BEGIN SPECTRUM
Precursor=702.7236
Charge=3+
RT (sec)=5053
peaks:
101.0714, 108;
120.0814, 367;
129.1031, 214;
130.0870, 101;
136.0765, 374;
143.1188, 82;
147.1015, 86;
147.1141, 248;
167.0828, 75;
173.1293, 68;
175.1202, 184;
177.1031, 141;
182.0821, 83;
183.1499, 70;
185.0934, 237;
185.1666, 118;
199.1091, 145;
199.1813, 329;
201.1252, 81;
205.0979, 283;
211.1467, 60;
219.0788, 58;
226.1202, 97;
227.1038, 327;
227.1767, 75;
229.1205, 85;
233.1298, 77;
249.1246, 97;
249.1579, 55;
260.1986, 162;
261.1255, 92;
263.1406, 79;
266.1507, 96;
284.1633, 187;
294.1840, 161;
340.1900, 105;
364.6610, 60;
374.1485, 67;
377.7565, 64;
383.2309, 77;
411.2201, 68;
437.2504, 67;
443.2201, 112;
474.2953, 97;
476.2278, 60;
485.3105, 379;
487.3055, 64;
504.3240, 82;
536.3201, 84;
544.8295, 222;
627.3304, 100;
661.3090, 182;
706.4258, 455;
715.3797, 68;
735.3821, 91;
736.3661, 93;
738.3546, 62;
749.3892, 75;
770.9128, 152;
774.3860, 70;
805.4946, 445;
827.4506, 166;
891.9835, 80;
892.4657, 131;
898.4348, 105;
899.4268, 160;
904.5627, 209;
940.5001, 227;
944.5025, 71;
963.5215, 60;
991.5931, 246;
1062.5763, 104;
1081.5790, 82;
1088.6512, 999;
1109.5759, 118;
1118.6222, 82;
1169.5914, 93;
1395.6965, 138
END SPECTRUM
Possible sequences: {"ILPEIASTYGVLLNDPQLK, carrying a sodium ion in place of a proton (+21.982 Da) at an undetermined site": 0.90}
Observed mass: 2105.149 Da
Marked peaks: {"147.1141": "y1 +K", "260.1986": "y2 +L", "485.3105": "y4 +PQ", "736.3661": "y6 +ND[+21.9819]", "1118.6222": "y10", "735.3821": "y13(2+) +STY", "770.9128": "y14(2+) +A", "827.4506": "y15(2+) +I", "940.5001": "y17(2+) +PE", "227.1767": "b2 +IL", "129.1031": "y1-H2O", "130.0870": "y1-NH3", "706.4258": "b7-H2O", "199.1813": "a2", "340.1900": "int LPE", "101.0714": "imm Q", "136.0765": "imm Y"}

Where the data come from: The biological source of the sample is Saccharomyces cerevisiae. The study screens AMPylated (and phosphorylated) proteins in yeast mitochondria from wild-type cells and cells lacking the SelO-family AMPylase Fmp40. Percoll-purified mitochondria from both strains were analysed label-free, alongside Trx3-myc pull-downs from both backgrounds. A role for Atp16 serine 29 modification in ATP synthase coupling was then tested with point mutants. Conditions of this sample: material: mitochondria; genotype: fmp40 deletion; method: Orbitrap Exploris 480, DDA positive mode. The peptides result from digestion with trypsin. MS/MS fragmentation: HCD.